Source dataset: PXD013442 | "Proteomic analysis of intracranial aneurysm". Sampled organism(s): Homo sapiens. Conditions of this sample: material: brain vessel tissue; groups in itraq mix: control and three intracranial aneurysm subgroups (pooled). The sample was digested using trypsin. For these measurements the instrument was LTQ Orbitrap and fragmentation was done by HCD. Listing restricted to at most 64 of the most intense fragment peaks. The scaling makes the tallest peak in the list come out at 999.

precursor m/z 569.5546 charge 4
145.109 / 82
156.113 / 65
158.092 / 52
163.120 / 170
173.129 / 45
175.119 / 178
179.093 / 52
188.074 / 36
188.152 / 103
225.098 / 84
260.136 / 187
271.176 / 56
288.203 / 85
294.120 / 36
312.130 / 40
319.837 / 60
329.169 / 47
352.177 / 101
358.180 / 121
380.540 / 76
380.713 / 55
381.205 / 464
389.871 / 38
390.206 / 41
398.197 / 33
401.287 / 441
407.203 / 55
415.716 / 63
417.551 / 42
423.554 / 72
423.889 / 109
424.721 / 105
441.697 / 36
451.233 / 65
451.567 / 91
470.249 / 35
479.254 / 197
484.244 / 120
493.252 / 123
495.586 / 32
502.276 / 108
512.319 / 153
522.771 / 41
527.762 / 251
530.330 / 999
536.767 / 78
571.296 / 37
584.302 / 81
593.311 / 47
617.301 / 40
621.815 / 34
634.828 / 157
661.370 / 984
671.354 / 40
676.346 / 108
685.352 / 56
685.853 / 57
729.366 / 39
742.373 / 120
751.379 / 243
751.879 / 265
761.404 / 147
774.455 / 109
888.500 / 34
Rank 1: (itraq4)-N(deam)NK(itraq4)DSHSLTTNIMEILR
Confidence: 95%
Competing matches: none found
Molecular formula: C90[13C]6H163N27[15N]2O32S | Share of listed intensity explained: 76% | Cleavages seen: 13 of 16 | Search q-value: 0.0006 | Protein's organism: Homo sapiens | Measured neutral mass: 2274.189 Da
Peak labels:
mz,ion
145.109,intact tag
158.092,y1-NH3
175.119,y1
225.098,internal SH
260.136,b1
271.176,y2-NH3
288.203,y2
294.120,internal SHS-H2O
312.130,internal SHS
329.169,b6+++
358.180,b7+++
381.205,b4++
401.287,y3
415.716,b5-H2O++
424.721,b5++
484.244,b6-H2O++
493.252,b6++
502.276,internal NK(itraq4)D
512.319,y4-H2O
527.762,b7-H2O++
530.330,y4
536.767,b7++
584.302,b8-H2O++
593.311,b8++
634.828,b9-H2O++
661.370,y5
685.352,b10-H2O++
685.853,b10-H2O++ isotope
742.373,b11-H2O++
751.379,b11++
751.879,b11++ isotope
761.404,b4
774.455,y6
888.500,y7